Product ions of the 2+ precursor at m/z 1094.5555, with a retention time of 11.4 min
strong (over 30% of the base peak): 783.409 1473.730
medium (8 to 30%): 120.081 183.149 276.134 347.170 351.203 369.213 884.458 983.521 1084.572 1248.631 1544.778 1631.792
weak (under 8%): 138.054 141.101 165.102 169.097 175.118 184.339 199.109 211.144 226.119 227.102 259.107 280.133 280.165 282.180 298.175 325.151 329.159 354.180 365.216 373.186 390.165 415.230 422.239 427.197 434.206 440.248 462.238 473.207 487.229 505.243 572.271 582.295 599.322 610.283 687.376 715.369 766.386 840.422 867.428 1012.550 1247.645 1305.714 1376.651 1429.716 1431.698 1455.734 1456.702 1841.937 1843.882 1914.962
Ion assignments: y1 (175.118); y5 (599.322); y7 (783.409); y8 (884.458); y9 (983.521); y10 (1084.572); y11 (1247.645); y13 (1473.730); y14 (1544.778); y15 (1631.792); y17 (1841.937); b2 (276.134); b3 (347.170); b7 (715.369); y5-NH3 (582.295); y7-NH3 (766.386); y8-NH3 (867.428); y13-H2O (1455.734); y13-NH3 (1456.702); b2-NH3 (259.107); b3-H2O (329.159); b4-NH3 (427.197); a7 (687.376); AP-CO internal (141.101); AP internal (169.097); PI-CO internal (183.149); TP internal (199.109); PI internal (211.144); PQ internal (226.119); PE internal (227.102); PIS-H2O internal (280.165); API internal (282.180); PIS internal (298.175); APIS internal (369.213); PEY internal (390.165); imm(F) (120.081)
Sequence: FQAPISAPEYTVTPSPQQAR
Chance of being right: 0.99
Modifications: none
Monoisotopic mass: 2187.0960 Da
Explained intensity: 83%
Cleavages seen: 12 of 19
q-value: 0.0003

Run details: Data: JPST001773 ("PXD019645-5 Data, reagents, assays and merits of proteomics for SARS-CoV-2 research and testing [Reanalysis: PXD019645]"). The proteins were cleaved with trypsin. Acquisition was done on Orbitrap Fusion Lumos.